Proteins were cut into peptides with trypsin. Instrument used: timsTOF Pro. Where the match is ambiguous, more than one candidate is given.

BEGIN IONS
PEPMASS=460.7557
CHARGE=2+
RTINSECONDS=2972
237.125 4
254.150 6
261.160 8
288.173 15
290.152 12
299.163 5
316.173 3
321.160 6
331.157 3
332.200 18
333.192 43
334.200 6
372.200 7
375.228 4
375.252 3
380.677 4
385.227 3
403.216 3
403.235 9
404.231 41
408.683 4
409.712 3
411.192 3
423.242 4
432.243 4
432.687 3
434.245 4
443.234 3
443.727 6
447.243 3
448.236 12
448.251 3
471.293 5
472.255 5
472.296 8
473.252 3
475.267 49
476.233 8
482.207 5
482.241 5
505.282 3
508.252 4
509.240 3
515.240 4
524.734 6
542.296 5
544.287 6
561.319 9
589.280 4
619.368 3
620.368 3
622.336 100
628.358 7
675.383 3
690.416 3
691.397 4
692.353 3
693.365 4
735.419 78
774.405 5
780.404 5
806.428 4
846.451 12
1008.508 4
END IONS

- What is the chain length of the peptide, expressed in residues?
  The peptide is 8 residues long.

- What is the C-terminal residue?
  K, that is, lysine.

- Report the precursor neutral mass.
  Evaluating 2 × (m/z − 1.00728) gives 919.497 Da.

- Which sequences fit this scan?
  GQIFAAWK
Certainty: very likely

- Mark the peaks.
  y(5) = 622.336, y(6) = 735.419, y(4) = 475.267, y(2) = 333.192, y(3) = 404.231, int IFA = 332.200, int FAA = 290.152, y(7)-NH3 = 846.451, int IFAA = 403.235, int IF = 261.160, int FAAW = 476.233, y(7)++ = 432.243

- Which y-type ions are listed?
  y2, y3, y4, y5, y6 and y7.

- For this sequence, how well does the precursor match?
  The deviation from the calculated m/z of 460.7531 is +5.7 ppm.

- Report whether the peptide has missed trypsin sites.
  There are none.